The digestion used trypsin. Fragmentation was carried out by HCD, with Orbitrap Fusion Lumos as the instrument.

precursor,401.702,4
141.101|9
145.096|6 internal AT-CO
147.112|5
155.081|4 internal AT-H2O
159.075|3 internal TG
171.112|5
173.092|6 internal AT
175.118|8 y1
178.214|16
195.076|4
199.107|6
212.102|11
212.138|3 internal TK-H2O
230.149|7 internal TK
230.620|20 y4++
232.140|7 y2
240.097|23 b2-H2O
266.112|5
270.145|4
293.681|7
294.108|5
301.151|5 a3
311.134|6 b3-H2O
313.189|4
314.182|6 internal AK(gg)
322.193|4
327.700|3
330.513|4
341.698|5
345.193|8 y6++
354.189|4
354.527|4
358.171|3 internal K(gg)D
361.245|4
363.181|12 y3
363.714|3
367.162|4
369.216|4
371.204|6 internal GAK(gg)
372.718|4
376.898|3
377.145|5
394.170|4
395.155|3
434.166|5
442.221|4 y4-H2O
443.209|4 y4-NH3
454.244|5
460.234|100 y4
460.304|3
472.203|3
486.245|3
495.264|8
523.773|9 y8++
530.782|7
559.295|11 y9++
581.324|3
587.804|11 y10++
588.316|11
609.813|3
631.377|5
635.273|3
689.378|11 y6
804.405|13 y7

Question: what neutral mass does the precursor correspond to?
Mass (neutral) 1602.779 Da, computed as (m/z − 1.00728) × 4.

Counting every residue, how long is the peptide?
14 residues.

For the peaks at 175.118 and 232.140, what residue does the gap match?
With a residue mass of 57.021, glycine (G) matches the gap of 57.022.

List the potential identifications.
- EQATGAK(gg)DTKPMGR 99%